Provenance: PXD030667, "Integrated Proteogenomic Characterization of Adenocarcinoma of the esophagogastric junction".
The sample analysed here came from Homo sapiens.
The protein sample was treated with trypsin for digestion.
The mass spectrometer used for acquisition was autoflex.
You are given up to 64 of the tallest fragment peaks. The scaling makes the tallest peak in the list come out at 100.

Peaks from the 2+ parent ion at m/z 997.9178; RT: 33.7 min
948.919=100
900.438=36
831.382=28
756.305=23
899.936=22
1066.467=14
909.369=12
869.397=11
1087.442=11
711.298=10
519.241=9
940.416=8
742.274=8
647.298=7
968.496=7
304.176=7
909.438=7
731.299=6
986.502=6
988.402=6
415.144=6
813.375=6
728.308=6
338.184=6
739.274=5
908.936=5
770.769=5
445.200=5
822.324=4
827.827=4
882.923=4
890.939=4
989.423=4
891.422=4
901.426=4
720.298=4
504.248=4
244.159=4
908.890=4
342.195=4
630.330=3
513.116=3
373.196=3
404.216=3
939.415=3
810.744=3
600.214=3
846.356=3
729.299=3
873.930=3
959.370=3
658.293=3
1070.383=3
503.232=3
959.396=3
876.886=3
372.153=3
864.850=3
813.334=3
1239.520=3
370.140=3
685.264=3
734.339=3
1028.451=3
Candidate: RFS[+79.9663]EGVLQS[+79.9663]PSQDQEK
Match confidence: secure
PTMs: phosphorylation on S3 and phosphorylation on S9 | Error: +1.3 ppm | Intensity explained: 47% | Bonds covered: 9 of 15 | From protein: 182 kDa tankyrase-1-binding protein (TNKS1BP1, Q9C0C2) | Position in protein: 427-442 | Precursor neutral mass: 1993.821 Da | Order not fixed by the main ion series: R1-F2, S3-E4, G5-V6, Q8-S9, Q14-K16
Peak assignments:
948.919=100 "p-H3PO4++"
900.438=36 "unassigned"
831.382=28 "y7"
756.305=23 "b6"
899.936=22 "unassigned"
1066.467=14 "b9-H3PO4"
909.369=12 "unassigned"
869.397=11 "b7"
1087.442=11 "unassigned"
711.298=10 "unassigned"
519.241=9 "y4"
940.416=8 "unassigned"
742.274=8 "unassigned"
647.298=7 "y5"
968.496=7 "unassigned"
304.176=7 "b2"
909.438=7 "unassigned"
731.299=6 "unassigned"
986.502=6 "unassigned"
988.402=6 "unassigned"
415.144=6 "unassigned"
813.375=6 "y7-H2O"
728.308=6 "a6"
338.184=6 "unassigned"
739.274=5 "b6-NH3"
908.936=5 "unassigned"
770.769=5 "unassigned"
445.200=5 "unassigned"
822.324=4 "unassigned"
827.827=4 "unassigned"
882.923=4 "unassigned"
890.939=4 "unassigned"
989.423=4 "unassigned"
891.422=4 "unassigned"
901.426=4 "unassigned"
720.298=4 "unassigned"
504.248=4 "unassigned"
244.159=4 "unassigned"
908.890=4 "unassigned"
342.195=4 "unassigned"
630.330=3 "unassigned"
513.116=3 "unassigned"
373.196=3 "b3-H3PO4"
404.216=3 "y3"
939.415=3 "unassigned"
810.744=3 "unassigned"
600.214=3 "b4"
846.356=3 "unassigned"
729.299=3 "unassigned"
873.930=3 "unassigned"
959.370=3 "unassigned"
658.293=3 "unassigned"
1070.383=3 "unassigned"
503.232=3 "unassigned"
959.396=3 "unassigned"
876.886=3 "unassigned"
372.153=3 "int QDQ"
864.850=3 "unassigned"
813.334=3 "unassigned"
1239.520=3 "y10"
370.140=3 "unassigned"
685.264=3 "unassigned"
734.339=3 "y6"
1028.451=3 "y9-H3PO4"